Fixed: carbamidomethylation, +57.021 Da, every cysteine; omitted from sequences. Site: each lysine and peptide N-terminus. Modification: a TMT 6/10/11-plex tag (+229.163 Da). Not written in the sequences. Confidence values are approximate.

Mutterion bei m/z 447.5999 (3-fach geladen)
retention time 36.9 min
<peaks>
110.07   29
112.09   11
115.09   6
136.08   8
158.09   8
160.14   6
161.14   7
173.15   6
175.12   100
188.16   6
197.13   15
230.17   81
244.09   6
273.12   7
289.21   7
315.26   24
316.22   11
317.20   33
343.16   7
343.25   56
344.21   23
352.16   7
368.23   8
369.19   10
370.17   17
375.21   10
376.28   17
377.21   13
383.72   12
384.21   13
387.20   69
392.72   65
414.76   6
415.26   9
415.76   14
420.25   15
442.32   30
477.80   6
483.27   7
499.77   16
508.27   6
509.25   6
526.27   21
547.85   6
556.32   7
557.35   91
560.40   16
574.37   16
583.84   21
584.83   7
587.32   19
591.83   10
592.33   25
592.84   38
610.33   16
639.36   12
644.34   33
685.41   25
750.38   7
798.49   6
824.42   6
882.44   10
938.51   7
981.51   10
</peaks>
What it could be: {"IVDQIRPDR": "firm"}
Elemental formula: C55[13C]4H102N17[15N]O17
Monoisotopic mass: 1339.7775 Da
Intensity explained: 60%
Order not fixed by the main ion series: P7-D8
Assignments:
<peaks>
110.07   29 unknown
112.09   11 immonium R-NH3
115.09   6 unknown
136.08   8 unknown
158.09   8 y1-NH3
160.14   6 unknown
161.14   7 unknown
173.15   6 unknown
175.12   100 y1
188.16   6 unknown
197.13   15 unknown
230.17   81 whole tag
244.09   6 int DQ
273.12   7 y2-NH3
289.21   7 unknown
315.26   24 a1
316.22   11 unknown
317.20   33 unknown
343.16   7 int VDQ
343.25   56 b1
344.21   23 unknown
352.16   7 unknown
368.23   8 unknown
369.19   10 y3-H2O
370.17   17 y3-NH3
375.21   10 unknown
376.28   17 unknown
377.21   13 unknown
383.72   12 y6-H2O++
384.21   13 y6-NH3++
387.20   69 y3
392.72   65 y6++
414.76   6 unknown
415.26   9 unknown
415.76   14 unknown
420.25   15 unknown
442.32   30 b2
477.80   6 b6++
483.27   7 unknown
499.77   16 y8++
508.27   6 unknown
509.25   6 unknown
526.27   21 y4-NH3
547.85   6 unknown
556.32   7 unknown
557.35   91 b3
560.40   16 unknown
574.37   16 unknown
583.84   21 b8++
584.83   7 unknown
587.32   19 unknown
591.83   10 unknown
592.33   25 unknown
592.84   38 unknown
610.33   16 unknown
639.36   12 y5-NH3
644.34   33 unknown
685.41   25 b4
750.38   7 unknown
798.49   6 b5
824.42   6 unknown
882.44   10 y7-NH3
938.51   7 unknown
981.51   10 y8-NH3
</peaks>

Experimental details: The study covers Homo sapiens and Mus musculus. Sample conditions: method: TMT isobaric labelling, high pH reversed-phase fractionation, nanoLC-MS/MS DDA; fraction: fraction 10. The protein sample was treated with trypsin for digestion. Fragmentation used: HCD.